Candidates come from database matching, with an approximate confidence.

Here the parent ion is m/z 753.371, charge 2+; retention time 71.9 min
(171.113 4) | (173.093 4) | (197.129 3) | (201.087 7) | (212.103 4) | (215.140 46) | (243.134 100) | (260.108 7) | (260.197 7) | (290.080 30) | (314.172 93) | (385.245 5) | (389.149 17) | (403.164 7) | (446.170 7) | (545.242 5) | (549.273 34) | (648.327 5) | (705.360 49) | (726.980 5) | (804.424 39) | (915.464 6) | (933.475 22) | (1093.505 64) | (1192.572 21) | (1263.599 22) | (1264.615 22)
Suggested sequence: LEAVC[Carbamidomethyl]EVGVC[Carbamidomethyl]ELK
How sure: high
Mods: carbamidomethylation on C5 and carbamidomethylation on C10
Theoretical neutral mass: 1504.7266 Da
Share of listed intensity explained: 92%
Backbone bonds with an ion: 8 of 12
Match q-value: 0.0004
Residues whose order the peaks leave open: L1-E2, G8-V9, C10-E11, L12-K13
Peak labels:
171.113	int(AV)
173.093	int(EA-CO)
201.087	int(EA)
215.140	a2
243.134	b2
260.108	int(VC[Carbamidomethyl])
260.197	y2
290.080	int(C[Carbamidomethyl]E)
314.172	b3
389.149	int(VC[Carbamidomethyl]E)
403.164	int(C[Carbamidomethyl]EL)
446.170	int(C[Carbamidomethyl]EVG)
549.273	y4
705.360	y6
804.424	y7
915.464	y8-H2O
933.475	y8
1093.505	y9
1192.572	y10
1263.599	y11

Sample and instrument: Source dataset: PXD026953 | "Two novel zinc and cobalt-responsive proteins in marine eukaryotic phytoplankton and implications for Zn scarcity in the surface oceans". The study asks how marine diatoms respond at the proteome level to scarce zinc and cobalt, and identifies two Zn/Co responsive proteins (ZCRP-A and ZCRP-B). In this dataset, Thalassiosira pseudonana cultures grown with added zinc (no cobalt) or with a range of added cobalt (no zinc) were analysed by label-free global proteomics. Sample details: organism: Thalassiosira pseudonana; strain: CCMP1335; material: whole cells; treatment: cobalt added (no zinc); time: log phase; medium: EDTA-buffered trace metal seawater medium. Digestion of the proteins employed trypsin. Instrument | Q Exactive.